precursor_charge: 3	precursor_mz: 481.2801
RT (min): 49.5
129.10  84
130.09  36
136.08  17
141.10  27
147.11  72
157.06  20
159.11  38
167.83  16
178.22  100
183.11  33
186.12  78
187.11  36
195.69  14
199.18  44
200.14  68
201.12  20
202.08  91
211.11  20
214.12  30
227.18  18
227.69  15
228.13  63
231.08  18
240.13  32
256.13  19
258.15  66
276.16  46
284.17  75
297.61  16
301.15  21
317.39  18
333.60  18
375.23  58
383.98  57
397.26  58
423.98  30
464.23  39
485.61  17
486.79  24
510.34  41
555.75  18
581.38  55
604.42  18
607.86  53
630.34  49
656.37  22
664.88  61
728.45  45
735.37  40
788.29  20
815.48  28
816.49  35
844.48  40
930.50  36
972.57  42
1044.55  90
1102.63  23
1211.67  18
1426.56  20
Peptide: INLEKENLLVEK (confidence 99%)
Modified residues: none
Molecular formula: C64H112N16O21
Calculated mass: 1440.8188 Da
Mass error: -0.2 ppm
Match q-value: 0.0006
Protein match: Uncharacterized protein (PBANKA_0605600, A0A509ALU6)
Protein positions: 1220-1231
Species: Plasmodium berghei
Measured neutral mass: 1440.818 Da
Residues the ladder does not order: L3-E4, E6-L9
Fragment assignments: y1-H2O (129.10), y1-NH3 (130.09), y1 (147.11), a2 (200.14), b2-NH3 (211.11), b2 (228.13), y2-H2O (258.15), y2 (276.16), y3 (375.23), y8²⁺ (486.79), y10²⁺ (607.86), y11-NH3²⁺ (656.37), y11²⁺ (664.88), y7 (844.48), y8 (972.57)
Likely interfering peptide: VSNVNDSFAILHK/3 at m/z 481.92, with b2 (187.11), y2 (284.17), b3 (301.15), y3 (397.26), y4 (510.34), y5 (581.38), y6 (728.45), y7 (815.48), y8 (930.50), y9 (1044.55)

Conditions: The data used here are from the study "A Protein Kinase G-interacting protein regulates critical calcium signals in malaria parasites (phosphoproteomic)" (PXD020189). Species: Plasmodium berghei ANKA. Conditions of this sample: strain: ANKA. Proteins were proteolysed with trypsin. Recorded on Orbitrap Fusion Lumos.